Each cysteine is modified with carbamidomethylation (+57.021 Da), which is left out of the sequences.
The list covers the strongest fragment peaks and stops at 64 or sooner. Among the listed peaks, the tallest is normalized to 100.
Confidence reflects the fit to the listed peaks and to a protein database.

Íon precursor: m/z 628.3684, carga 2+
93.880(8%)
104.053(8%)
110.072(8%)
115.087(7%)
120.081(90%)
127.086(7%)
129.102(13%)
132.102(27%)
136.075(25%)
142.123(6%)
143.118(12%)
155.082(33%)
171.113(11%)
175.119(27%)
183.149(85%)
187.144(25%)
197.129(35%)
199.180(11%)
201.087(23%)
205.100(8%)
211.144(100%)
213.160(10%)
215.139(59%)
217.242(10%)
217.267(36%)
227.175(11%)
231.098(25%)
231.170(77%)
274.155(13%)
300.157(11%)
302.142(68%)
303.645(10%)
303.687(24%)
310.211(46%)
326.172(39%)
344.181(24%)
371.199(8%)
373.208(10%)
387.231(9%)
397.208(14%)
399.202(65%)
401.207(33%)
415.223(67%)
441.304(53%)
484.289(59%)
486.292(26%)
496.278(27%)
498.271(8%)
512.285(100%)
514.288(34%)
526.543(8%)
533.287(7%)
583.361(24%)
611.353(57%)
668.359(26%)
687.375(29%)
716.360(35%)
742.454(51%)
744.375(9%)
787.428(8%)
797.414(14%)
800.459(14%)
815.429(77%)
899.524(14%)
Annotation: y1 +L at 132.102, y2 +V at 231.170, y4 +PI at 441.304, y7 +PGF at 742.454, b2 +LT at 215.139, b3 +E at 344.181, b4 +A at 415.223, b5 +V at 514.288, b7 +PG at 668.359, b8 +F at 815.429, y2-H2O at 213.160, b2-H2O at 197.129, b3-H2O at 326.172, b4-H2O at 397.208, b5-H2O at 496.278, b8-H2O at 797.414, a2 at 187.144, a5 at 486.292, internal EAV at 300.157, internal PIV at 310.211, internal PGFP at 399.202, internal PGFPI at 512.285, internal PGFPIV at 611.353, immonium F at 120.081
Leading candidate: LTEAVPGFPIVL (prob. 99%)
Mods: none
Monoisotopic mass: 1254.7224 Da
Precursor error: -0.1 ppm
Matched intensity: 55%
Source protein: Fructose-bisphosphate aldolase (fbaA, Q8DWG0)
Position in protein: 196-207
Species: Streptococcus mutans
Peptide ends: one end was not made by the enzyme
Residues the ladder does not order: L1-T2, P6-G7, P9-I10

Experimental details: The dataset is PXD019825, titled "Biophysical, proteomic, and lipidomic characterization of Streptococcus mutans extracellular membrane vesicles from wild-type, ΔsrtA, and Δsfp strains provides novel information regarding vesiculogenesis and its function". The sample originates from Streptococcus mutans serotype C. Conditions of this sample: material: cytoplasmic membrane; medium: Terleckyj defined medium; genotype: wild type. Digestion enzyme: trypsin. Run on Q Exactive HF.